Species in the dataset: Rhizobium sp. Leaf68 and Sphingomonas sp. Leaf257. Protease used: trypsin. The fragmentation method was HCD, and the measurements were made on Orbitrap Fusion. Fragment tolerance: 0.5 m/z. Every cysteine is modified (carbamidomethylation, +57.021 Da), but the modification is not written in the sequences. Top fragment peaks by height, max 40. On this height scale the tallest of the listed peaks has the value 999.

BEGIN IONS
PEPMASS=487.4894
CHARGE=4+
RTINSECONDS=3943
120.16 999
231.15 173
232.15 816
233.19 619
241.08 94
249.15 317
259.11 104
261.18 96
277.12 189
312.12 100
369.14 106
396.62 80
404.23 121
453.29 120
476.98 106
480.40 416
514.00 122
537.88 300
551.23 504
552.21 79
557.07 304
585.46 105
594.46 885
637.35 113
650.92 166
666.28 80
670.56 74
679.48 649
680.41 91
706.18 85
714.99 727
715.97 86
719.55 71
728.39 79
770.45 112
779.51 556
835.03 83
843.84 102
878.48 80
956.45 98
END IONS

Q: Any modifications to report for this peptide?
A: The answer is no.

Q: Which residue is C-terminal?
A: Arginine, symbol R.

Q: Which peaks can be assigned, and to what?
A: 120.16 -> imm. F | 594.46 -> y10^2 | 232.15 -> y2 | 714.99 -> y13^2 | 679.48 -> y12^2 | 779.51 -> y14^2 | 551.23 -> y5 | 480.40 -> y8^2 | 537.88 -> y9^2 | 650.92 -> y11^2 | 404.23 -> y4 | 453.29 -> y12^3 | 770.45 -> y14-H2O^2 | 476.98 -> y13^3 | 585.46 -> y10-H2O^2 | 843.84 -> y15^2 | 261.18 -> b2 | 835.03 -> y15-H2O^2 | 666.28 -> y6 | 396.62 -> y10^3 | 552.21 -> y5 M+1 | 670.56 -> y12-H2O^2

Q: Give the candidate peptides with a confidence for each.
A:
1. LFEEAGILDRHDFGDGR: 0.99